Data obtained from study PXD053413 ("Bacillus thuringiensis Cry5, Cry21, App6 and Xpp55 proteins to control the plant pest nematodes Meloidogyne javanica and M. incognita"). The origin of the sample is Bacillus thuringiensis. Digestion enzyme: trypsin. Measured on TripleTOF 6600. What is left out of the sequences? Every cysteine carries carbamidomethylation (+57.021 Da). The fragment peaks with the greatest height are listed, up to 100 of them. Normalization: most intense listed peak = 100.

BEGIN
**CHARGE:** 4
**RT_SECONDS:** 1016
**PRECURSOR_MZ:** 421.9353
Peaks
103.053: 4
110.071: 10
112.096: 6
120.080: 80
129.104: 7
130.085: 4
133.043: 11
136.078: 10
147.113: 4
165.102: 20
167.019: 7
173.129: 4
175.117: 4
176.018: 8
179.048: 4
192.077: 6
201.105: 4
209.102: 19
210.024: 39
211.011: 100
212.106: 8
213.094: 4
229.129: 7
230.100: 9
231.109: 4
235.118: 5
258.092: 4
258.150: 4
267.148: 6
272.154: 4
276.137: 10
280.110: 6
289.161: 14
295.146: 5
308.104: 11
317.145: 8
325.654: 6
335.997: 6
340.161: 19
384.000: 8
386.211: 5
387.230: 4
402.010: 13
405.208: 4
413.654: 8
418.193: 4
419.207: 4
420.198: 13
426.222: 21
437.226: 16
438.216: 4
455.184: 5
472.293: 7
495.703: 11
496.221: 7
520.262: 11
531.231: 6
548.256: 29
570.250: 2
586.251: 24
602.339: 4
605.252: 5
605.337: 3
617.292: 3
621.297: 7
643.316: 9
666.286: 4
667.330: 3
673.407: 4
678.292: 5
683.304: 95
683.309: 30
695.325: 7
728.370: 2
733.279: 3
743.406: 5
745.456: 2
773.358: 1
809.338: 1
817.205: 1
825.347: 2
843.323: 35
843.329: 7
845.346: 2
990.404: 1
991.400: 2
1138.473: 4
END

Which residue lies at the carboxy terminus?
It is arginine (R).

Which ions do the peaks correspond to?
- 175.117: y1
- 289.161: y3
- 426.222: y4
- 586.251: y5
- 683.304: y6
- 843.329: y7
- 990.404: y8
- 495.703: y8(2+)
- 209.102: b2
- 420.198: b4
- 548.256: b5
- 695.325: b6
- 666.286: y6-NH3
- 413.654: y7-NH3(2+)
- 531.231: b5-NH3
- 678.292: b6-NH3
- 520.262: a5
- 667.330: a6
- 340.161: int(PNQ)
- 110.071: immonium H
- 120.080: immonium F
- 133.043: immonium C(cam)

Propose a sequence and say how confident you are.
1) AHPNQFFCPCHGGR - 0.99

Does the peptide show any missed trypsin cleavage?
None were missed.

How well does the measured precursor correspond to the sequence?
Taking 421.9360 as the calculated m/z, the error equals -1.5 ppm.

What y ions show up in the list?
y1, y3, y4, y5, y6, y7 and y8.